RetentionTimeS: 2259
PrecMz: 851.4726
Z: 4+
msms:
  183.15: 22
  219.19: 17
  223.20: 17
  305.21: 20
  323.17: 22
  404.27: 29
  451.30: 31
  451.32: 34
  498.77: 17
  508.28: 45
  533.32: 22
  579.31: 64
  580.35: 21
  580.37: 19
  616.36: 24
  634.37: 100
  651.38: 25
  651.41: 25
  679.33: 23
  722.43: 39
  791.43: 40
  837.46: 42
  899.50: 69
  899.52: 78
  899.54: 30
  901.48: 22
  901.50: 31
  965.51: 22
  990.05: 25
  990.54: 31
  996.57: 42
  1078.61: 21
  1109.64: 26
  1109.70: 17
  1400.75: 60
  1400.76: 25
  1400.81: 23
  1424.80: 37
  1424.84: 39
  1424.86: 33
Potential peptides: {"[+304.2054]-VETPPAPLVTDPPLAEAPPQLQDAAEK[+304.2054]": 0.99}
Molecular formula: C139[13C]14H248N36[15N]2O48
Calculated monoisotopic mass: 3401.8544 Da
Error: +2.0 ppm
Cleavages seen: 13 of 26
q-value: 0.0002
Stretches of unproven order: V1-E2, P4-A6, V9-D11, P12-A17, P18-Q20
Peaks accounted for: y1 (451.32) | y2 (580.35) | y4 (722.43) | y5 (837.46) | y6 (965.51) | y7 (1078.61) | y10 (1400.76) | y16++ (990.05) | b2 (533.32) | b3 (634.37) | b6 (899.52) | b7 (996.57) | b8 (1109.64) | b11 (1424.80) | b3-H2O (616.36) | internal PPQ (323.17) | internal PPLAEA (579.31) | internal PPQLQD (679.33) | cleaved tag (305.21)

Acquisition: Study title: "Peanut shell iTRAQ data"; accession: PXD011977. The sample was prepared from Arachis hypogaea. Sample details: run type: fraction series; material: shell; extract: high-pH reversed-phase peptide fraction; itraq channels: mixed treatment conditions. The digest was prepared with trypsin. Acquisition was done on TripleTOF 5600.